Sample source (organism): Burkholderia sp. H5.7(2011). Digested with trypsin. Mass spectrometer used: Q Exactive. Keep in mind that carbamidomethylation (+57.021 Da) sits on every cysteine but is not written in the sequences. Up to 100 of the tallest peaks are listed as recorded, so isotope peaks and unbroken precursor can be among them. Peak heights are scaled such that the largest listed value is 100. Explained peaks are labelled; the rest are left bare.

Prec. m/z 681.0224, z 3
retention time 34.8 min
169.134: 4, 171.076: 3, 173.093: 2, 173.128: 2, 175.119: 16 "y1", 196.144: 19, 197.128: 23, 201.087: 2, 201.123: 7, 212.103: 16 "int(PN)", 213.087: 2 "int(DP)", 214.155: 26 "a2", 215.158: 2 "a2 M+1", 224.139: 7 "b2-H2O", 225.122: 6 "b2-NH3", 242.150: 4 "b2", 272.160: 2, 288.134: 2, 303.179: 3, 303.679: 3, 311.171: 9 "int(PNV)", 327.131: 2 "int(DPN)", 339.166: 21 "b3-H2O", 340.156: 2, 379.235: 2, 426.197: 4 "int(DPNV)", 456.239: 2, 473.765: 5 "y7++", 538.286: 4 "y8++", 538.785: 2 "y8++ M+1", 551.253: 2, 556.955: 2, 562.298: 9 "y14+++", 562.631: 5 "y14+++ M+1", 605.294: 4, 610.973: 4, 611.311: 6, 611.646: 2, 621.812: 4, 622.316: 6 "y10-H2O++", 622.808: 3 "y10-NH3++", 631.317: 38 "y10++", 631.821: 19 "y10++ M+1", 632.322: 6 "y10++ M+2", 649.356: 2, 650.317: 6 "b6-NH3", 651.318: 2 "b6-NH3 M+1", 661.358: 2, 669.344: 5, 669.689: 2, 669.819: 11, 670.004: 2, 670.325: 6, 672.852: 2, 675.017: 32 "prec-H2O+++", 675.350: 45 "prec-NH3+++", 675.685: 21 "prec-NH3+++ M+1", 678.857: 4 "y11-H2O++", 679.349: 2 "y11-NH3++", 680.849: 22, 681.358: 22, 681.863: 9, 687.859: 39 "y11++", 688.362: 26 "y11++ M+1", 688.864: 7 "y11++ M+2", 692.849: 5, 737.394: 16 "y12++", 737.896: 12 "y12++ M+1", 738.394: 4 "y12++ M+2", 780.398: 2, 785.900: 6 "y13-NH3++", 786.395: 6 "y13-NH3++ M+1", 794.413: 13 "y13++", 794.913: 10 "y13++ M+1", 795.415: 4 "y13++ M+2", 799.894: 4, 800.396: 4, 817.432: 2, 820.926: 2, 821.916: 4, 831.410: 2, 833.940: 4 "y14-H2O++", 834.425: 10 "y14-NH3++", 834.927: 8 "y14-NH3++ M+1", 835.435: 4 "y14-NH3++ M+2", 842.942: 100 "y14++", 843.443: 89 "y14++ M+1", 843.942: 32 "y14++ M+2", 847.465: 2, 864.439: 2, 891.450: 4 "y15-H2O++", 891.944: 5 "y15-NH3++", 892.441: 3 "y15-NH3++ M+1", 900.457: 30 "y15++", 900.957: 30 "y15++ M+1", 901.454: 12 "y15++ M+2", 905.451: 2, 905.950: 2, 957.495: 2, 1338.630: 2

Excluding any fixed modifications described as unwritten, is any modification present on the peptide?
No reportable modification.

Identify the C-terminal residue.
R (arginine).

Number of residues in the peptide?
Residue count: 17.

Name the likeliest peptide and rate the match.
QIDPNVIGEEHYTITRR
Certainty: confident, 99%